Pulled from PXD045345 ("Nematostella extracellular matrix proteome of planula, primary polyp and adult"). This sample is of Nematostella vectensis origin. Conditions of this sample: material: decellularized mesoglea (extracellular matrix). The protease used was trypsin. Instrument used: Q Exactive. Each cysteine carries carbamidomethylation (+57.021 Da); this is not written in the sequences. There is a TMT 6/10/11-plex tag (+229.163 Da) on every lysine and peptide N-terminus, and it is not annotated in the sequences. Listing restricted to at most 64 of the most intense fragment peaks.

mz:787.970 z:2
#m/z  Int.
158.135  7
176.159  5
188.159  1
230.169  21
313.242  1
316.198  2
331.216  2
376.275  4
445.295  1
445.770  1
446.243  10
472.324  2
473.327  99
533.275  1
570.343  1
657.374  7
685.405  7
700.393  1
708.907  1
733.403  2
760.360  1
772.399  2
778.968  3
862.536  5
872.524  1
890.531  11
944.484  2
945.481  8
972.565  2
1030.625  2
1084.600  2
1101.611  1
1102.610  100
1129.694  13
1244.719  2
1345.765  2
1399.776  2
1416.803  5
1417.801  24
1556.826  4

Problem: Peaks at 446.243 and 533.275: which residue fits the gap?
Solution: Between the peaks lies a gap of 87.032, matching serine (S), for which the residue mass is 87.032.

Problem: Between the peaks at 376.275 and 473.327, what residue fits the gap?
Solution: A residue mass of 97.053, that of proline (P), matches the observed gap of 97.052.

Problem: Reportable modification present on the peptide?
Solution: Nope.

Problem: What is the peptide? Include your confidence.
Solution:
#1 TDSKPDPK, probability 99%

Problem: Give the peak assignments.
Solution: [(1102.610, "b6"), (473.327, "y2"), (230.169, "tag ion"), (1129.694, "y6"), (890.531, "b4"), (446.243, "b2"), (657.374, "int. DSKP"), (685.405, "y4"), (862.536, "a4"), (376.275, "y1"), (778.968, "p-18(2+)"), (331.216, "b1"), (1244.719, "y7"), (1084.600, "b6-18"), (533.275, "b3"), (445.295, "int. SK"), (570.343, "y3-18"), (445.770, "b4(2+)"), (872.524, "b4-18")]